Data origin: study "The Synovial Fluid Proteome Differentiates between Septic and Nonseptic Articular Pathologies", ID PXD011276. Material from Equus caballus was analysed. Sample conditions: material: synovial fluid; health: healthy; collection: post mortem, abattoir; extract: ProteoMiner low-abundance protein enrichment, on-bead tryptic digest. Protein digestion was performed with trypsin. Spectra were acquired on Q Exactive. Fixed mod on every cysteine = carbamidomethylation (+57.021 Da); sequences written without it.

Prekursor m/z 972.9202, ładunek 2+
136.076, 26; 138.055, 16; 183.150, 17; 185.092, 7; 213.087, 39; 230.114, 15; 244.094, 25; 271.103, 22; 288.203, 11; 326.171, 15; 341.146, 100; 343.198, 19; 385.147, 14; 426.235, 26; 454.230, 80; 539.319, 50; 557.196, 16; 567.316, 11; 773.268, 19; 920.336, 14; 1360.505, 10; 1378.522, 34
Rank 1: LPDQLPMTEFSEGDNHD 0.99
Modifications: none
Calculated monoisotopic mass: 1943.8207 Da
Precursor error: +2.6 ppm
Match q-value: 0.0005
Neutral mass: 1943.826 Da
Specificity: one end was not made by the enzyme
Labelled peaks: 183.15 = a2, 185.09 = PD-CO internal, 213.09 = PD internal, 244.09 = DQ internal, 271.10 = y2, 326.17 = b3, 341.15 = PDQ internal, 385.15 = y3, 426.24 = a4, 454.23 = b4, 539.32 = a5, 557.20 = y5, 567.32 = b5, 773.27 = y7, 920.34 = y8, 1360.51 = y12-H2O, 1378.52 = y12